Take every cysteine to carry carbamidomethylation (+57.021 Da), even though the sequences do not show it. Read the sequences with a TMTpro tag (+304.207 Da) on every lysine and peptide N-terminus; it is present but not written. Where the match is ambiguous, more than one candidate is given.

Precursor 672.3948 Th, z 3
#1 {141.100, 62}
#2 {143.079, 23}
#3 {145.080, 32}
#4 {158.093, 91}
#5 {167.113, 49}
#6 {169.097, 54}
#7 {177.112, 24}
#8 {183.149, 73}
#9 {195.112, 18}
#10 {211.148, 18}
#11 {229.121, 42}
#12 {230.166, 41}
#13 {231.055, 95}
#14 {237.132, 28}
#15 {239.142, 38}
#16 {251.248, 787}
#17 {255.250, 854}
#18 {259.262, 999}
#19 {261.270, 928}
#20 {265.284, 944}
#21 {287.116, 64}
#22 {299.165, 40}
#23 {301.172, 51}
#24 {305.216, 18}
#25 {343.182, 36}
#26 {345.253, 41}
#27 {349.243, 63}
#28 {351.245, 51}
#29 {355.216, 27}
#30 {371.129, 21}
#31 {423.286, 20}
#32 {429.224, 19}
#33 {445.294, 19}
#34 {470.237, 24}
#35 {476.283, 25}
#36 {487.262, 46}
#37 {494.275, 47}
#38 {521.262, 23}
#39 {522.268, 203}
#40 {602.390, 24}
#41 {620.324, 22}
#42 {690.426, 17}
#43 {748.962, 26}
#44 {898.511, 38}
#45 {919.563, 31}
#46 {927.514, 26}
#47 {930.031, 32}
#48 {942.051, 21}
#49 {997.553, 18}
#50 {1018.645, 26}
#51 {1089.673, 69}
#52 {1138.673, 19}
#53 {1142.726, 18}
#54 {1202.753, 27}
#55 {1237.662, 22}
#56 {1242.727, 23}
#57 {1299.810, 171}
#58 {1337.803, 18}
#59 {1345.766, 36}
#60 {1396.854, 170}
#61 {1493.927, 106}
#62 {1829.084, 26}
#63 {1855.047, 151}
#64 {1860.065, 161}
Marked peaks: y5 (487.26), y6 (919.56), y7 (1018.65), y8 (1089.67), y9 (1202.75), y10 (1299.81), y11 (1396.85), y12 (1493.93), b2 (522.27), b7 (997.55), y1-NH3 (158.09), y5-NH3 (470.24), y11-NH3 2+ (690.43), a2 (494.28), tag ion (305.22)
Possible peptides:
#1 GCPPPIAVKPASGR, 0.90
Modifications: only the fixed ones | Calculated mass: 2014.1643 Da | Error: -0.9 ppm | Matched intensity: 14% | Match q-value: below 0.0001 | Stretches of unproven order: G1-C2, P10-R14

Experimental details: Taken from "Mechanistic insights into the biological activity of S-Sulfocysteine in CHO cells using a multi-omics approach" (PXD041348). Derived from Cricetulus griseus. Cell pellets lysed in RIPA, reduced/alkylated, on-bead trypsin digestion (KingFisher), TMTpro 16plex labeling, mixed, high-pH reversed-phase fractionation; nanoLC on Aurora C18 column with timsTOF Pro in DDA-PASEF positive mode. Recorded for this sample: run type: fraction series; strain: CHO-K1 GS; material: cells; extract: tryptic peptides, high pH reversed-phase fraction; fraction: fraction 4. The protease used was trypsin. Instrument for these spectra: timsTOF Pro.